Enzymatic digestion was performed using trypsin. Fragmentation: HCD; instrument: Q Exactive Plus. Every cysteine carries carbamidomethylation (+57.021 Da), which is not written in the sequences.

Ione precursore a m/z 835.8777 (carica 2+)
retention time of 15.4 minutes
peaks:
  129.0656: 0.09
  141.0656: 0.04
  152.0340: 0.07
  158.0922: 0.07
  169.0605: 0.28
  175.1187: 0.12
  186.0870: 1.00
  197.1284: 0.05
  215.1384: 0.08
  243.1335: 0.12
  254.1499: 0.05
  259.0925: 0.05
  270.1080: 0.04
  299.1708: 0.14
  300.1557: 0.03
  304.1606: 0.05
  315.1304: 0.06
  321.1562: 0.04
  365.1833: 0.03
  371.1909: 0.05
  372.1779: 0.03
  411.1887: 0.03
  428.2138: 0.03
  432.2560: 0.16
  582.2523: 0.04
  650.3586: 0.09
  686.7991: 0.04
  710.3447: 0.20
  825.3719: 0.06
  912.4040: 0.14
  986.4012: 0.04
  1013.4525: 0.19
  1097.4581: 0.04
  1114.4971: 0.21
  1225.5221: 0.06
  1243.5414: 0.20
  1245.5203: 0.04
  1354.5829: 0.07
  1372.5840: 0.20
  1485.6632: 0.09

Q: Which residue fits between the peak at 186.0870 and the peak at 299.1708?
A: A difference of 113.0838 is observed; it matches leucine or isoleucine (L/I), residue mass 113.0841.

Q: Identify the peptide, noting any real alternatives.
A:
- GQIEETTSDYDREK: 99%

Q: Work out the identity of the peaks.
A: a2 158.0922, b2-NH3 169.0605, b2 186.0870, internal-IE-CO 215.1384, internal-IE 243.1335, internal-EE 259.0925, b3 299.1708, internal-QIE 371.1909, internal-IEE 372.1779, b4-NH3 411.1887, b4 428.2138, y3 432.2560, y11++ 686.7991, y5 710.3447, y6 825.3719, y7 912.4040, y8 1013.4525, y9 1114.4971, y10-H2O 1225.5221, y10 1243.5414, y11-H2O 1354.5829, y11 1372.5840, y12 1485.6632

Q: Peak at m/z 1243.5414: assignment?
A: m/z 1243.5414 is y10: the last 10 residues (ETTSDYDREK), charge 1+.

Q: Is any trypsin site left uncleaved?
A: 1 (after R12).